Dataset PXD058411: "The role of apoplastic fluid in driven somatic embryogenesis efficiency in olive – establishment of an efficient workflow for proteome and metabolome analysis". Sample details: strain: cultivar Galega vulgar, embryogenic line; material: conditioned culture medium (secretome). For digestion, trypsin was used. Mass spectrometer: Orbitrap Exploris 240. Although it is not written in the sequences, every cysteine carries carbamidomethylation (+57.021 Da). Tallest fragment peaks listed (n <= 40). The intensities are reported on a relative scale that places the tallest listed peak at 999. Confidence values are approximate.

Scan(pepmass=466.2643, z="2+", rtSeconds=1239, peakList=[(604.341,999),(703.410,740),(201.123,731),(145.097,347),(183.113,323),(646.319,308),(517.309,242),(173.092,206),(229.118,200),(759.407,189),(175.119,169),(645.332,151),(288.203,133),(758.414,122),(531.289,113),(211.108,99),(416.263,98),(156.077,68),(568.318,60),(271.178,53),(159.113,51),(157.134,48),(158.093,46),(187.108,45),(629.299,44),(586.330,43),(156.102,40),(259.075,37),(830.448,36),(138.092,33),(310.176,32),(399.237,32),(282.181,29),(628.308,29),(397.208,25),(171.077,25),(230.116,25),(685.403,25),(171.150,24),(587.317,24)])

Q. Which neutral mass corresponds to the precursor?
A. The expression (m/z − 1.00728) × 2 evaluates to 930.514 Da.

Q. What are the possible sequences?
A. EVVSTQLR - 0.99

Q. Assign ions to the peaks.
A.
- 158.093: y1-NH3
- 159.113: VS-CO internal
- 175.119: y1
- 187.108: VS internal
- 201.123: a2
- 211.108: b2-H2O
- 229.118: b2
- 271.178: y2-NH3
- 288.203: y2
- 310.176: b3-H2O
- 397.208: b4-H2O
- 399.237: y3-NH3
- 416.263: y3
- 517.309: y4
- 586.330: y5-H2O
- 587.317: y5-NH3
- 604.341: y5
- 685.403: y6-H2O
- 703.410: y6

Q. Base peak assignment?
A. m/z 604.341: y5, the last 5 residues (STQLR), charge 1+.

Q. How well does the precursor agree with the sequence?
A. m/z calculated: 466.2640. Resulting error: +0.6 ppm.

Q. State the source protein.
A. Lipid transfer vas (OLEA9_A101210, A0A8S0RKJ2), residues 60 to 67.